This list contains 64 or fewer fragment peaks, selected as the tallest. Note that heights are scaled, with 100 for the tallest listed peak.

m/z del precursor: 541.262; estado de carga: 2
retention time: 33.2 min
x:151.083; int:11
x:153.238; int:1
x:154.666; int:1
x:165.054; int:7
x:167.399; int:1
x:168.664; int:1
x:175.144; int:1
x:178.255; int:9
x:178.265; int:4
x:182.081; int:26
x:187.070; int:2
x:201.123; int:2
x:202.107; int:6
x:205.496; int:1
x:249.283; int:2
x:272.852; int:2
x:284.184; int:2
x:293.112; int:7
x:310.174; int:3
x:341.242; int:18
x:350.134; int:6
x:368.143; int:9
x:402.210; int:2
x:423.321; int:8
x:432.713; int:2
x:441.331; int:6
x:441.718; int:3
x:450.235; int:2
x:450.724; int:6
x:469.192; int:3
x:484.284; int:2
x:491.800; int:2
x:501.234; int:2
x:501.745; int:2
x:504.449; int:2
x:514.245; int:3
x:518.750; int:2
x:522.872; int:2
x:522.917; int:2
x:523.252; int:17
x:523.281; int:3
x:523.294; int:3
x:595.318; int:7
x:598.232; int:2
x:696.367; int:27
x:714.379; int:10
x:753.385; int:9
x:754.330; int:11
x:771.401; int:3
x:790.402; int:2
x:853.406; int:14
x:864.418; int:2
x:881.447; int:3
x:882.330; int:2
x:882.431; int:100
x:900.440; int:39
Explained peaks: 182.081 = y1, 187.070 = int. GE, 201.123 = a2, 293.112 = y2-H2O, 310.174 = b3-H2O, 350.134 = y3-H2O, 368.143 = y3, 441.718 = b8-H2O²⁺, 450.724 = b8²⁺, 469.192 = y4, 484.284 = b4, 595.318 = b5-H2O, 598.232 = y5, 696.367 = b6-H2O, 714.379 = b6, 753.385 = b7-H2O, 754.330 = y6, 771.401 = b7, 853.406 = y7, 882.431 = b8-H2O, 900.440 = b8
Best hit: EVVRETGEY
Confidence in the match: very strong
PTMs: none | Chemical formula: C46H72N12O18 | Monoisotopic mass: 1080.5088 Da | Matched intensity: 68% | Bonds covered: 7 of 8 | From protein: E3 ubiquitin-protein ligase BRE1B (RNF40, O75150) | Residues: 380-388 | Taxon: Homo sapiens

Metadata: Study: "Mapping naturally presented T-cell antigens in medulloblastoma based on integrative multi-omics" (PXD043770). Species: Homo sapiens. Experimental condition: material: brain tumor tissue; clinical group: medulloblastoma; extract: HLA class I immunoprecipitation (W6/32). No protease step here; the peptides were measured undigested. The mass spectrometer used was Orbitrap Fusion Lumos, with CID as the fragmentation method.